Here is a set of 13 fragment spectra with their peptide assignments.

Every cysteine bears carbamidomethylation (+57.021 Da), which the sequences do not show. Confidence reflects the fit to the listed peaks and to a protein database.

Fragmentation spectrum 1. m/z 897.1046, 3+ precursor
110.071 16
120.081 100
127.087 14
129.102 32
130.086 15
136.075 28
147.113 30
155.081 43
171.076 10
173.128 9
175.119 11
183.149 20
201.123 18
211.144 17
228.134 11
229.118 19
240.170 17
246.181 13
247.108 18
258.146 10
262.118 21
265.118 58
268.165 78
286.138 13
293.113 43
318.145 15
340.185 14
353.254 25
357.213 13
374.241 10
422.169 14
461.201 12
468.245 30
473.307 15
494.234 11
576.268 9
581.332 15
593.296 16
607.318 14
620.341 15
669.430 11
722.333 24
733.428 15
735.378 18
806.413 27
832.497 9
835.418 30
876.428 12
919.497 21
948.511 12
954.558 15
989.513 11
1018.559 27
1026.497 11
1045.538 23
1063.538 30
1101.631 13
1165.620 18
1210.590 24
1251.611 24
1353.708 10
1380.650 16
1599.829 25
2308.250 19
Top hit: LDQHLQALSGM(+15.99)VESTDILEW(+31.99)VEK
How sure: 85%
Other possibilities: nothing close
Share of listed intensity explained: 32% | Bond coverage: 13 of 22
Ions assigned: 147.113 y1, 593.296 y4, 722.333 y5, 835.418 y6, 1251.611 y10, 1380.650 y11, 229.118 b2, 494.234 b4, 607.318 b5, 735.378 b6, 806.413 b7, 919.497 b8, 1210.590 b11, 129.102 y1-H2O, 130.086 y1-NH3, 258.146 y2-H2O, 357.213 y3-H2O, 576.268 y4-NH3, 1045.538 b10-H2O, 201.123 a2, 461.201 internal-LEW(+31.99), 110.071 imm H

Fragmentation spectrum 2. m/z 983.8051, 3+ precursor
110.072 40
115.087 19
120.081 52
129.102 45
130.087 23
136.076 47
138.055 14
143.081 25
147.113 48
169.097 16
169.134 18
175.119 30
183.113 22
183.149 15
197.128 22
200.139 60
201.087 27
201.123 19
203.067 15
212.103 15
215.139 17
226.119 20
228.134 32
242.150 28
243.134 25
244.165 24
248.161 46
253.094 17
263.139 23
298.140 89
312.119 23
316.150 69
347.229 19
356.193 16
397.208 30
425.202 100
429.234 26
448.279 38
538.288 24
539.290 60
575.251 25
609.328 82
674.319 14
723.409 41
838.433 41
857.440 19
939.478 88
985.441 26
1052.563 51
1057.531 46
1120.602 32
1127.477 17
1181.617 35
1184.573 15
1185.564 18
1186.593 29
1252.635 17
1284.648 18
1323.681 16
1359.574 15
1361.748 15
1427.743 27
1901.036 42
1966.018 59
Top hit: DSILYN(+0.98)DHPTDSPVAAAELTDFQTVTK
How sure: 85%
Other possibilities: nothing close
Share of listed intensity explained: 43% | Bond coverage: 15 of 26
Ions assigned: 147.113 y1, 248.161 y2, 347.229 y3, 448.279 y4, 723.409 y6, 838.433 y7, 939.478 y8, 1052.563 y9, 1181.617 y10, 1252.635 y11, 1323.681 y12, 203.067 b2, 316.150 b3, 429.234 b4, 1359.574 b12, 129.102 y1-H2O, 130.087 y1-NH3, 298.140 b3-H2O, 242.150 internal-VAA, 110.072 imm H, 120.081 imm F, 136.076 imm Y

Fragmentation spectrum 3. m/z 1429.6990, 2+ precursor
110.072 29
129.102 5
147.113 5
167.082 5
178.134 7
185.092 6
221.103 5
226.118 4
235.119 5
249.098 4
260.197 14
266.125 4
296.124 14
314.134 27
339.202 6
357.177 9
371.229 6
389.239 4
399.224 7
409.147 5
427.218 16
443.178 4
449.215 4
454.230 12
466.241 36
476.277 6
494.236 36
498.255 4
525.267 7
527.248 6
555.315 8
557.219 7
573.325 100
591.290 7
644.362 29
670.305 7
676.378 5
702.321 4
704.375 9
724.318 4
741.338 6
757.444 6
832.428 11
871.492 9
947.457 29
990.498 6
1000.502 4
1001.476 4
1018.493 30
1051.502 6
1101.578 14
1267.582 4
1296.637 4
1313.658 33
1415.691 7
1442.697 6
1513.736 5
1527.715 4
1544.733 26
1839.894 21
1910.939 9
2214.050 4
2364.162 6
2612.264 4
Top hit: LDQHPLQDAPQTAEPDTENLAPSELK selected as M+1
How sure: 99%
Other possibilities: nothing close
Share of listed intensity explained: 91% | Bond coverage: 19 of 25
Ions assigned: 147.113 y1, 260.197 y2, 389.239 y3, 476.277 y4, 573.325 y5, 644.362 y6, 757.444 y7, 871.492 y8, 1101.578 y10, 1313.658 y12, 1442.697 y13, 1513.736 y14, 1839.894 y17, 1910.939 y18, 2364.162 y22, 357.177 b3, 494.236 b4, 591.290 b5, 704.375 b6, 832.428 b7, 947.457 b8, 1018.493 b9, 1415.691 b13, 1544.733 b14, 2214.050 b20, 129.102 y1-H2O, 371.229 y3-H2O, 555.315 y5-H2O, 1296.637 y12-NH3, 2612.264 y24-NH3, 1001.476 b9-NH3, 1527.715 b14-NH3, 466.241 a4, 676.378 a6, 990.498 a9, 167.082 internal-PS-H2O, 185.092 internal-PS, 226.118 internal-PQ, 235.119 internal-HP, 266.125 internal-QH, 296.124 internal-PDT-H2O, 314.134 internal-PDT, 339.202 internal-PLQ, 427.218 internal-PSEL, 443.178 internal-EPDT, 454.230 internal-PLQD, 525.267 internal-PLQDA, 527.248 internal-PQTAE, 557.219 internal-PDTEN, 670.305 internal-PDTENL, 110.072 imm H

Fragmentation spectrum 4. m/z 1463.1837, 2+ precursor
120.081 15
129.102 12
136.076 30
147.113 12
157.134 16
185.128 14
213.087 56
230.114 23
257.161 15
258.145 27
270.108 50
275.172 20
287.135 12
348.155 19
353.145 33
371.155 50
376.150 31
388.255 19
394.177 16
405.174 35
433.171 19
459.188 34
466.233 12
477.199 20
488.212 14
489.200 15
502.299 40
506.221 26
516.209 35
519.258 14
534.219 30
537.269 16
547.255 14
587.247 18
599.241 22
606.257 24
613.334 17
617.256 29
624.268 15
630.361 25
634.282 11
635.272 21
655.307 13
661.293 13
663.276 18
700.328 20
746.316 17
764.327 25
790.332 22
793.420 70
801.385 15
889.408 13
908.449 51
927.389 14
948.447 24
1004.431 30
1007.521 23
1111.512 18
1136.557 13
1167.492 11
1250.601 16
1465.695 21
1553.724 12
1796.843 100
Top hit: ALTGPDYTFYPFSSQNEVDYQNLQK
How sure: 99%
Other possibilities: nothing close
Share of listed intensity explained: 62% | Bond coverage: 13 of 24
Ions assigned: 147.113 y1, 275.172 y2, 388.255 y3, 502.299 y4, 630.361 y5, 793.420 y6, 908.449 y7, 1007.521 y8, 1136.557 y9, 1250.601 y10, 1465.695 y12, 1796.843 y15, 185.128 b2, 129.102 y1-H2O, 257.161 y2-H2O, 258.145 y2-NH3, 613.334 y5-NH3, 537.269 b6-H2O, 700.328 b7-H2O, 801.385 b8-H2O, 948.447 b9-H2O, 1111.512 b10-H2O, 157.134 a2, 213.087 internal-PD, 270.108 internal-GPD, 371.155 internal-TGPD, 376.150 internal-PDY, 433.171 internal-GPDY, 477.199 internal-PDYT, 506.221 internal-VDYQ, 519.258 internal-YQNL, 547.255 internal-PFSSQ, 624.268 internal-PDYTF, 661.293 internal-PFSSQN, 120.081 imm F, 136.076 imm Y

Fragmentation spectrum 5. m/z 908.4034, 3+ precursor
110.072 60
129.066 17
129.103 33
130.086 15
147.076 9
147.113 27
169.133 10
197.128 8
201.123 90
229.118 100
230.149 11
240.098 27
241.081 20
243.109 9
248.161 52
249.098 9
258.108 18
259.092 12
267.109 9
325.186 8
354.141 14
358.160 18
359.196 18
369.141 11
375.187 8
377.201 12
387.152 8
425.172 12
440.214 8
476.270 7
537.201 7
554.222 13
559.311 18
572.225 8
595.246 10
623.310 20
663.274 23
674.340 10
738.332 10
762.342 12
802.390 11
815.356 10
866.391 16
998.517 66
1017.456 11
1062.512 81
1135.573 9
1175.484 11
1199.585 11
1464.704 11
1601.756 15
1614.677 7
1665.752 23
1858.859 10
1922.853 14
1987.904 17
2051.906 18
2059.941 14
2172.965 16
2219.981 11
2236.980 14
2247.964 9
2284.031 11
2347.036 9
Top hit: VEEQNAEEQHAEEHPVQDM(+15.99)VETK selected as M+1
How sure: 99%
Other possibilities: nothing close
Share of listed intensity explained: 82% | Bond coverage: 14 of 22
Ions assigned: 147.113 y1, 248.161 y2, 377.201 y3, 476.270 y4, 623.310 y5, 738.332 y6, 866.391 y7, 1062.512 y9, 1665.752 y14, 1922.853 y16, 2051.906 y17, 2236.980 y19, 229.118 b2, 358.160 b3, 129.103 y1-H2O, 130.086 y1-NH3, 230.149 y2-H2O, 359.196 y3-H2O, 559.311 y5-CH4SO, 674.340 y6-CH4SO, 802.390 y7-CH4SO, 998.517 y9-CH4SO, 1135.573 y10-CH4SO, 1464.704 y13-CH4SO, 1601.756 y14-CH4SO, 1858.859 y16-CH4SO, 1987.904 y17-CH4SO, 1017.456 y17-H2O++, 2172.965 y19-CH4SO, 2347.036 y20-H2O, 201.123 a2, 169.133 internal-PV-CO, 197.128 internal-PV, 240.098 internal-EQ-H2O, 241.081 internal-EE-H2O, 243.109 internal-QN, 249.098 internal-EH-H2O, 258.108 internal-EQ, 259.092 internal-EE, 267.109 internal-EH, 325.186 internal-PVQ, 369.141 internal-EEQ-H2O, 387.152 internal-EEQ, 440.214 internal-PVQD, 110.072 imm H

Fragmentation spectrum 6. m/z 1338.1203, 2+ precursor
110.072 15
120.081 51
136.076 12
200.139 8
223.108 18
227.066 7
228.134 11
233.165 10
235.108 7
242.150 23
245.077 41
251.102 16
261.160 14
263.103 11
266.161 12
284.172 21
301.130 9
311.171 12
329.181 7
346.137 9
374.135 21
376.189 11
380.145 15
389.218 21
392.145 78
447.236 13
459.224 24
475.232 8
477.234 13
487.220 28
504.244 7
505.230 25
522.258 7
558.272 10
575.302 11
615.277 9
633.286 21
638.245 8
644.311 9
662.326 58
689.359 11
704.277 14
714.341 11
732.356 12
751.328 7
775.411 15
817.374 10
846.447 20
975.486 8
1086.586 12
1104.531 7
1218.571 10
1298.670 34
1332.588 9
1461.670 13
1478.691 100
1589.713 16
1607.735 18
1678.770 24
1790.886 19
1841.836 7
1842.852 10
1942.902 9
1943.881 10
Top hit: EDFLQVTYAEPYNEEAISQYHK selected as M+1
How sure: 99%
Other possibilities: nothing close
Share of listed intensity explained: 78% | Bond coverage: 17 of 21
Ions assigned: 284.172 y2, 447.236 y3, 662.326 y5, 775.411 y6, 846.447 y7, 975.486 y8, 1104.531 y9, 1218.571 y10, 1478.691 y12, 1607.735 y13, 1678.770 y14, 1841.836 y15, 245.077 b2, 392.145 b3, 505.230 b4, 633.286 b5, 732.356 b6, 266.161 y2-H2O, 558.272 y4-NH3, 644.311 y5-H2O, 1461.670 y12-NH3, 1589.713 y13-H2O, 227.066 b2-H2O, 374.135 b3-H2O, 487.220 b4-H2O, 615.277 b5-H2O, 714.341 b6-H2O, 477.234 a4, 200.139 internal-QV-CO, 228.134 internal-QV, 233.165 internal-FL-CO, 235.108 internal-YA, 242.150 internal-LQ, 261.160 internal-FL, 263.103 internal-DF, 301.130 internal-YH, 311.171 internal-QVT-H2O, 329.181 internal-QVT, 376.189 internal-DFL, 389.218 internal-FLQ, 504.244 internal-DFLQ, 110.072 imm H, 120.081 imm F, 136.076 imm Y, 1842.852 y15 iso1

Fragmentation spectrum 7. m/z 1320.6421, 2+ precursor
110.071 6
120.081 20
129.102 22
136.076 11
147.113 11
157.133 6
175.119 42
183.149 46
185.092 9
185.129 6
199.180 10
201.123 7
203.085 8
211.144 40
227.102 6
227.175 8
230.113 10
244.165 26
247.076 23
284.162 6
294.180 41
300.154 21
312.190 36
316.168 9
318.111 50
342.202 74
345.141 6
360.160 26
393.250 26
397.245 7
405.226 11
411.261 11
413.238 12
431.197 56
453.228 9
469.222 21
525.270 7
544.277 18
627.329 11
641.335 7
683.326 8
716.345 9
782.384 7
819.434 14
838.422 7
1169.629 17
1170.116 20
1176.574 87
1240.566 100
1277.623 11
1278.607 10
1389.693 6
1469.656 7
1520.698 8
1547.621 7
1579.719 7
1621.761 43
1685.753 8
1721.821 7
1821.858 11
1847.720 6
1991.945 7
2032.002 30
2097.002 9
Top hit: ILDMAPITVTDQTPMETVVDM(+15.99)FR selected as M+1
How sure: 98%
Other possibilities: nothing close
Share of listed intensity explained: 63% | Bond coverage: 11 of 22
Ions assigned: 175.119 y1, 469.222 y3, 683.326 y5, 782.384 y6, 1240.566 y10, 1469.656 y12, 1685.753 y14, 227.175 b2, 342.202 b3, 544.277 b5, 641.335 b6, 405.226 y3-CH4SO, 819.434 y7-CH4SO, 1176.574 y10-CH4SO, 1277.623 y11-CH4SO, 1520.698 y13-CH4SO, 1621.761 y14-CH4SO, 1821.858 y16-CH4SO, 2032.002 y18-CH4SO, 199.180 a2, 294.180 internal-PIT-H2O, 312.190 internal-PIT, 318.111 internal-DMA, 345.141 internal-TDQ, 360.160 internal-LDM, 411.261 internal-PITV, 431.197 internal-LDMA, 120.081 imm F

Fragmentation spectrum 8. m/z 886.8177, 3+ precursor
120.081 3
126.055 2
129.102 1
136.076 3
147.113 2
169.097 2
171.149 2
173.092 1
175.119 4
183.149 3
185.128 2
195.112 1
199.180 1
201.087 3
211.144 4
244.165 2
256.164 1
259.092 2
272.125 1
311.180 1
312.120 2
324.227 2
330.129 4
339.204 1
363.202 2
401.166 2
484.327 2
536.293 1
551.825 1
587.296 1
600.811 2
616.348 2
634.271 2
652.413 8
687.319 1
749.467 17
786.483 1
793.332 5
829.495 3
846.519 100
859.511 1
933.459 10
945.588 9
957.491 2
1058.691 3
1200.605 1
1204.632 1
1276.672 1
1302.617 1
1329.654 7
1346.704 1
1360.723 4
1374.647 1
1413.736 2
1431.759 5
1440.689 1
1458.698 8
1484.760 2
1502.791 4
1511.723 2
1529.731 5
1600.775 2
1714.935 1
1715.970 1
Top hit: GVS(+79.97)PGRPLLTAAEEAALVPPPAPLVR
How sure: 90%
Other possibilities: nothing close
Share of listed intensity explained: 83% | Bond coverage: 13 of 25
Ions assigned: 175.119 y1, 484.327 y4, 652.413 y6, 749.467 y7, 846.519 y8, 945.588 y9, 634.271 b6, 957.491 b9, 1200.605 b12, 600.811 b12++, 1329.654 b13, 1458.698 b14, 1529.731 b15, 1600.775 b16, 829.495 y8-NH3, 536.293 b6-H3PO4, 859.511 b9-H3PO4, 551.825 b12-H3PO4++, 616.348 b13-H3PO4++, 1360.723 b14-H3PO4, 1440.689 b14-H2O, 1431.759 b15-H3PO4, 1511.723 b15-H2O, 1502.791 b16-H3PO4, 1714.935 b18-H3PO4, 129.102 a2, 169.097 internal-PA, 173.092 internal-TA, 183.149 internal-PL-CO, 185.128 internal-AL, 195.112 internal-PP, 201.087 internal-AE, 211.144 internal-PL, 256.164 internal-AAL, 259.092 internal-EE, 272.125 internal-AAE, 311.180 internal-PGR, 312.120 internal-AEE-H2O, 324.227 internal-PLL, 330.129 internal-AEE, 363.202 internal-PPPA, 401.166 internal-AAEE

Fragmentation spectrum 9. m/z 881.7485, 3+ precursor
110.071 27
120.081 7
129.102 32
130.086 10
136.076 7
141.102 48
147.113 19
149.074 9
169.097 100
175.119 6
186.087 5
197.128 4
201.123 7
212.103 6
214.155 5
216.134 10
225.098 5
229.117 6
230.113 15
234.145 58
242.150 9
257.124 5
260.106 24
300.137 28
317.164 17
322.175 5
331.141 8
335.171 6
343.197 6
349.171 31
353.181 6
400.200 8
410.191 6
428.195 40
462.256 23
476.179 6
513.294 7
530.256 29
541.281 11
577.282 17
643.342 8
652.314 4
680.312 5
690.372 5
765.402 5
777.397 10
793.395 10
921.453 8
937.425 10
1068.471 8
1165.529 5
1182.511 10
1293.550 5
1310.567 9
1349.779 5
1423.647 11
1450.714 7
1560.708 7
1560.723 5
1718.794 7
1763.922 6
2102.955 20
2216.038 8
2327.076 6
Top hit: PAMQLGAANAASHLQNMCSLDIDSK
How sure: 99%
Other possibilities: nothing close
Share of listed intensity explained: 79% | Bond coverage: 18 of 24
Ions assigned: 147.113 y1, 234.145 y2, 349.171 y3, 462.256 y4, 577.282 y5, 690.372 y6, 777.397 y7, 937.425 y8, 1068.471 y9, 1182.511 y10, 1310.567 y11, 1423.647 y12, 1560.708 y13, 1718.794 y15, 2102.955 y20, 2216.038 y21, 169.097 b2, 300.137 b3, 428.195 b4, 541.281 b5, 129.102 y1-H2O, 130.086 y1-NH3, 216.134 y2-H2O, 1293.550 y11-NH3, 2327.076 y22-NH3, 652.314 b7-NH3, 141.102 a2, 400.200 a4, 186.087 internal-AN, 201.123 internal-SL, 212.103 internal-AAS-H2O, 214.155 internal-QL-CO, 225.098 internal-SH, 229.117 internal-LD, 230.113 internal-AAS, 242.150 internal-QL, 257.124 internal-AAN, 260.106 internal-MQ, 331.141 internal-AMQ, 476.179 internal-CSLD, 110.071 imm H

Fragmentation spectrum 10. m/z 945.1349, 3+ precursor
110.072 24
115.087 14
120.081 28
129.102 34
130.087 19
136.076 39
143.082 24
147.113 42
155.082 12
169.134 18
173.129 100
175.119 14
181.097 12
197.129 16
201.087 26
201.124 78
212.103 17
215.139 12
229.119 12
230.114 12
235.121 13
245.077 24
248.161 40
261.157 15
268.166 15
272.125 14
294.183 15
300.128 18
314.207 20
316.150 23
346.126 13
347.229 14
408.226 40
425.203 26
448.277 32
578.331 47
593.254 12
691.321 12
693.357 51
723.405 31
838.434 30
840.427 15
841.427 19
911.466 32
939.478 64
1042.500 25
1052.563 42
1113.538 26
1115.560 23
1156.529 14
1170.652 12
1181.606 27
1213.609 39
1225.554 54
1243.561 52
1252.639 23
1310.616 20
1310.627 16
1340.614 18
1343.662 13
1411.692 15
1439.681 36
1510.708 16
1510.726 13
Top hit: SILYNDHPTDSPVAAAELTDFQTVTK
How sure: 99%
Other possibilities: nothing close
Share of listed intensity explained: 66% | Bond coverage: 17 of 25
Ions assigned: 147.113 y1, 248.161 y2, 347.229 y3, 448.277 y4, 723.405 y6, 838.434 y7, 939.478 y8, 1052.563 y9, 1181.606 y10, 1252.639 y11, 201.124 b2, 314.207 b3, 1156.529 b10, 1243.561 b11, 1340.614 b12, 1439.681 b13, 1510.726 b14, 129.102 y1-H2O, 130.087 y1-NH3, 1113.538 y21-NH3++, 1225.554 b11-H2O, 173.129 a2, 1411.692 a13, 115.087 internal-AA-CO, 143.082 internal-AA, 169.134 internal-PV-CO, 197.129 internal-PV, 201.087 internal-AE, 212.103 internal-QT-H2O, 215.139 internal-LT, 230.114 internal-QT, 235.121 internal-HP, 268.166 internal-PVA, 272.125 internal-AAE, 110.072 imm H, 120.081 imm F, 136.076 imm Y

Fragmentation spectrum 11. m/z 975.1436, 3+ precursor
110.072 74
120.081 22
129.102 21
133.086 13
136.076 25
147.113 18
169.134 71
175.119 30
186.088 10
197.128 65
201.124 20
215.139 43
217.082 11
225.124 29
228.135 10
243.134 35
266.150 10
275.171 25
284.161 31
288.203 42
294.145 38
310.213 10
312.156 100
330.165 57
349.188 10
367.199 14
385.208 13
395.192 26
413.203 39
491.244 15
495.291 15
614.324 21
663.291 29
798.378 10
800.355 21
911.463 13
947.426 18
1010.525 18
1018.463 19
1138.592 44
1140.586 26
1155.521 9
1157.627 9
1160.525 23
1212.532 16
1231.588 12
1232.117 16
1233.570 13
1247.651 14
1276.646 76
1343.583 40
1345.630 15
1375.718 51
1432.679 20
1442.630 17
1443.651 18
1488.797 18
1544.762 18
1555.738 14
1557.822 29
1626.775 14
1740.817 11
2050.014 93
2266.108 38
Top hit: ELSMPVSEPVLNALVMGHAFHGDTDGAK selected as M+1
How sure: 99%
Other possibilities: nothing close
Share of listed intensity explained: 62% | Bond coverage: 19 of 27
Ions assigned: 147.113 y1, 275.171 y3, 491.244 y5, 663.291 y7, 800.355 y8, 947.426 y9, 1018.463 y10, 1155.521 y11, 1212.532 y12, 1343.583 y13, 1442.630 y14, 1555.738 y15, 1626.775 y16, 1740.817 y17, 2050.014 y20, 2266.108 y22, 1231.588 y24++, 243.134 b2, 330.165 b3, 129.102 y1-H2O, 201.124 y2-NH3, 225.124 b2-H2O, 312.156 b3-H2O, 215.139 a2, 169.134 internal-PV-CO, 186.088 internal-NA, 197.128 internal-PV, 217.082 internal-SE, 228.135 internal-LN, 266.150 internal-PVS-H2O, 284.161 internal-PVS, 310.213 internal-PVL, 413.203 internal-PVSE, 495.291 internal-PVLNA, 110.072 imm H, 120.081 imm F

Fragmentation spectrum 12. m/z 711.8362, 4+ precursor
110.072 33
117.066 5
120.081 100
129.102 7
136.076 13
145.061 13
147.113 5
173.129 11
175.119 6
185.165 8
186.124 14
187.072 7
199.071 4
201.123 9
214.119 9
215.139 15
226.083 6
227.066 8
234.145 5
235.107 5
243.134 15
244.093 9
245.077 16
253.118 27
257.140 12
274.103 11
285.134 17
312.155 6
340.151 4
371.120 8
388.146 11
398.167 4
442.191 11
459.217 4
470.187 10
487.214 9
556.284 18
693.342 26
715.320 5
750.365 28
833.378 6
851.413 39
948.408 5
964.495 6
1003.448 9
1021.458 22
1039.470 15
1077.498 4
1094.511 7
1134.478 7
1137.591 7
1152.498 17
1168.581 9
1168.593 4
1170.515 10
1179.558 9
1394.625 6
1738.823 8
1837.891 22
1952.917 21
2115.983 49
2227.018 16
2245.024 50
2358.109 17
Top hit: SGENVIEYDVSRPDDGFITGHNID(-18.01)GR
How sure: 85%
Other possibilities: nothing close
Share of listed intensity explained: 70% | Bond coverage: 16 of 25
Ions assigned: 175.119 y1, 556.284 y5, 693.342 y6, 750.365 y7, 851.413 y8, 964.495 y9, 1168.581 y11, 1738.823 y16, 1837.891 y17, 1952.917 y18, 2115.983 y19, 2245.024 y20, 2358.109 y21, 1179.558 y21++, 145.061 b2, 274.103 b3, 388.146 b4, 487.214 b5, 2227.018 y20-H2O, 371.120 b4-NH3, 470.187 b5-NH3, 1039.470 b19-NH3++, 117.066 a2, 459.217 a5, 186.124 internal-NV-CO, 187.072 internal-GE, 214.119 internal-NV, 215.139 internal-IT, 226.083 internal-EN-H2O, 243.134 internal-IE, 244.093 internal-EN, 110.072 imm H, 120.081 imm F, 136.076 imm Y

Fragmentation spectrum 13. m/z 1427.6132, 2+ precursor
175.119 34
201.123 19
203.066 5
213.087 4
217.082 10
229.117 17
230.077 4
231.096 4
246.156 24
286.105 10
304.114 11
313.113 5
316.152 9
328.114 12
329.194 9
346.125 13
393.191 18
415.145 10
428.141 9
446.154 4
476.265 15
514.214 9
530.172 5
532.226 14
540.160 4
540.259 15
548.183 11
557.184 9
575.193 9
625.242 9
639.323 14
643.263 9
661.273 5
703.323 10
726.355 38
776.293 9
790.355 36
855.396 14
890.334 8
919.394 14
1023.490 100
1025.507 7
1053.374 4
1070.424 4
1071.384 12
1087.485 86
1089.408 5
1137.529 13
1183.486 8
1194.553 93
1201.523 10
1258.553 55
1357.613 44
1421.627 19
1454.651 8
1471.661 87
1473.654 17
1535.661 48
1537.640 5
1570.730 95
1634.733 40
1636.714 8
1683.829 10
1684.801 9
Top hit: DLSDTEDNDTIVNYGNPAESYFM(+15.99)AR selected as M+1
How sure: 99%
Other possibilities: nothing close
Share of listed intensity explained: 85% | Bond coverage: 19 of 24
Ions assigned: 175.119 y1, 246.156 y2, 393.191 y3, 540.259 y4, 703.323 y5, 790.355 y6, 919.394 y7, 1087.485 y9, 1201.523 y10, 1258.553 y11, 1421.627 y12, 1535.661 y13, 1634.733 y14, 229.117 b2, 316.152 b3, 532.226 b5, 661.273 b6, 776.293 b7, 890.334 b8, 329.194 y3-CH4SO, 476.265 y4-CH4SO, 639.323 y5-CH4SO, 726.355 y6-CH4SO, 855.396 y7-CH4SO, 1023.490 y9-CH4SO, 1137.529 y10-CH4SO, 1194.553 y11-CH4SO, 1357.613 y12-CH4SO, 1471.661 y13-CH4SO, 1570.730 y14-CH4SO, 514.214 b5-H2O, 643.263 b6-H2O, 201.123 a2, 286.105 internal-SDT-H2O, 304.114 internal-SDT, 328.114 internal-DTE-H2O, 346.125 internal-DTE, 446.154 internal-DNDT

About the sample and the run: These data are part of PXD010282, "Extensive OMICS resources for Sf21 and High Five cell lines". Species listed for the study: Spodoptera frugiperda and Trichoplusia ni. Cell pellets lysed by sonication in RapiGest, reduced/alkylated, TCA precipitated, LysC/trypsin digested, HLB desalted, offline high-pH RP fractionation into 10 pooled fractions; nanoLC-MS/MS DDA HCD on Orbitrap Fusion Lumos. Digestion protease: trypsin. Charge deconvolution was applied to those fragments whose charge was readable.